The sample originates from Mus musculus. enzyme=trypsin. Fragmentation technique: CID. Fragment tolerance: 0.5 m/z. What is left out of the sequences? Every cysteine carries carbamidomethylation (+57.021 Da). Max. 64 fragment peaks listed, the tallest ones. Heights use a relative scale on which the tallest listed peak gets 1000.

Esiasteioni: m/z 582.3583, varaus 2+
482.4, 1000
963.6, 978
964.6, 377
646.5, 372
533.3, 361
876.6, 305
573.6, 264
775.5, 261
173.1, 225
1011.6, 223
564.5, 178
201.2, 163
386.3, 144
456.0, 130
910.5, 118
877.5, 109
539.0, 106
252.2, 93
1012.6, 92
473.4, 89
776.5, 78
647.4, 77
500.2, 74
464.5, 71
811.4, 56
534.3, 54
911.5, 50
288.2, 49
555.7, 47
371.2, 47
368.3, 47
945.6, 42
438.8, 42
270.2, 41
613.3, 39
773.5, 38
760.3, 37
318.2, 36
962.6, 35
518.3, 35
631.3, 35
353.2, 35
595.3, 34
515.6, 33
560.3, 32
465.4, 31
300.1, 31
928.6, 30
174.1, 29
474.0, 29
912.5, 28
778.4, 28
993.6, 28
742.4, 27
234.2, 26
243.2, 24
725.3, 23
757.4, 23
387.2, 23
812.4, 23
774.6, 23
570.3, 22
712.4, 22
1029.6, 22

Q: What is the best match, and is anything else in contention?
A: SLSTELFK(+6)VK(+6)
Assignment confidence: 0.99
Alternative assignments: none

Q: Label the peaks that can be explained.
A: y2 252.2 | y3 386.3 | y4 533.3 | y5 646.5 | y6 775.5 | y7 876.6 | y7^2 438.8 | y8 963.6 | y8^2 482.4 | y9^2 539.0 | b2 201.2 | b3 288.2 | b5 518.3 | b6 631.3 | b7 778.4 | b8 912.5 | b9 1011.6 | y2-H2O 234.2 | y3-H2O 368.3 | y6-H2O 757.4 | y8-H2O 945.6 | y8-H2O^2 473.4 | b3-H2O 270.2 | b4-H2O 371.2 | b5-H2O 500.2 | b6-H2O 613.3 | b7-H2O 760.3 | b9-H2O 993.6 | a2 173.1 | precursor-H2O^2 573.6 | y3 iso1 387.2 | y4 iso1 534.3 | y5 iso1 647.4 | y6 iso1 776.5 | y7 iso1 877.5 | y8 iso1 964.6 | b9 iso1 1012.6

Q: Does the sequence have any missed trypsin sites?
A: There are none.

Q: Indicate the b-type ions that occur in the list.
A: b2, b3, b5, b6, b7, b8 and b9.

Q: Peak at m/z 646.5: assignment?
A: The peak at m/z 646.5 is assigned to y5, which represents the last 5 residues (LFKVK), charge 1+.